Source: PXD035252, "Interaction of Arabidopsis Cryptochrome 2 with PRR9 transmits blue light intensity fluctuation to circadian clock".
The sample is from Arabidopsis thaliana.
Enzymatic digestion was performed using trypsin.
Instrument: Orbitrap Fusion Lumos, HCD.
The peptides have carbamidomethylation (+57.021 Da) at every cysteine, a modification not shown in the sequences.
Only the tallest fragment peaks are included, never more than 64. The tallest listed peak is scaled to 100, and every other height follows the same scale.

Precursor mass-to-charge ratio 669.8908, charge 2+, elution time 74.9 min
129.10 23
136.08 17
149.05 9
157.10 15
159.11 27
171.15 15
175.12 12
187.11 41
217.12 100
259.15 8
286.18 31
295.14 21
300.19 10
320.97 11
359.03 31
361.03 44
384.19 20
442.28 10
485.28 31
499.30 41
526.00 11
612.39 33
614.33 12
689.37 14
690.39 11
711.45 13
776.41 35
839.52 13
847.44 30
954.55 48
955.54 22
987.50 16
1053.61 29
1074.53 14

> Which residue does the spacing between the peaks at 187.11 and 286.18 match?
The distance between the peaks is 99.07, which fits the residue mass of valine (V), 99.07.

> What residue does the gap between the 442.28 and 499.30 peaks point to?
They sit 57.02 apart, and that matches glycine (G) (residue mass 57.02).

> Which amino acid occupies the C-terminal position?
Arginine (R)

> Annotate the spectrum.
175.12 is y1 +R; 442.28 is y4 +PGI; 499.30 is y5 +G; 612.39 is y6 +L; 711.45 is y7 +V; 839.52 is y8 +Q; 954.55 is y9 +D; 1053.61 is y10 +V; 187.11 is b2 +SV; 286.18 is b3 +V; 159.11 is a2

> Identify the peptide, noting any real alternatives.
1. SVVVDQVLGPGIR (0.99)

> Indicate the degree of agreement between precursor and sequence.
Compared with the calculated m/z (669.8906), the error amounts to +0.3 ppm.